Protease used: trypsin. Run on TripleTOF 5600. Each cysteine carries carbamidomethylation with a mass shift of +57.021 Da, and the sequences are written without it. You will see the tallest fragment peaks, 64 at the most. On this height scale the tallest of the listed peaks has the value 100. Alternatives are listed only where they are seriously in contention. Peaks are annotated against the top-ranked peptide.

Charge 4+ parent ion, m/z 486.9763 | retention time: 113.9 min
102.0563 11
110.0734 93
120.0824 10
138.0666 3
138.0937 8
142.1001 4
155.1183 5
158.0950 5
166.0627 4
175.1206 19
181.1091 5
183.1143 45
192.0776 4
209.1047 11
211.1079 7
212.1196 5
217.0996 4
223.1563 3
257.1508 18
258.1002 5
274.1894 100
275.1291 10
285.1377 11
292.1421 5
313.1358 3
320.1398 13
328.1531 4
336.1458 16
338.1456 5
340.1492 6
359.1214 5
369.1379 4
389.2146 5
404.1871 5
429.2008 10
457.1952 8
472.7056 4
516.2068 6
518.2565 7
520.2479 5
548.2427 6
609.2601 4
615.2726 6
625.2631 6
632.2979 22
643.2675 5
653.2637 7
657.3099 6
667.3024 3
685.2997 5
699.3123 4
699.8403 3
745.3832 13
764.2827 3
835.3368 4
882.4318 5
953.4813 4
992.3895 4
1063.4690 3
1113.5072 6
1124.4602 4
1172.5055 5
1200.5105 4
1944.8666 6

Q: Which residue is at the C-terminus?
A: Arginine (R)

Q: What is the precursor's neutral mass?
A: 1943.876 Da [(m/z − 1.00728) × 4].

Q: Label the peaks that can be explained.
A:
y2 274.1894
Imm-H 110.0734
a2 183.1143
y5 632.2979
y1 175.1206
y6 745.3832
Imm-E 102.0563
int AH 209.1047
Imm-F 120.0824
y4 518.2565
b2 211.1079
b5 548.2427
b3 340.1492
precursor 1944.8666
y9 1113.5072
y5-NH3 615.2726
a6 657.3099
y3 389.2146
int NED 359.1214
a10 1172.5055
int EAH 338.1456
int AH-CO 181.1091
y1-NH3 158.0950
b6 685.2997
y7 882.4318
a5 520.2479
y11 2+ 699.3123
y8 953.4813
b10 1200.5105
b8 992.3895
b6-H2O 667.3024

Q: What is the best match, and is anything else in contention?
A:
1. [-17.0265]-QVEAHHFCAHLNEDVR [near certain, 99%]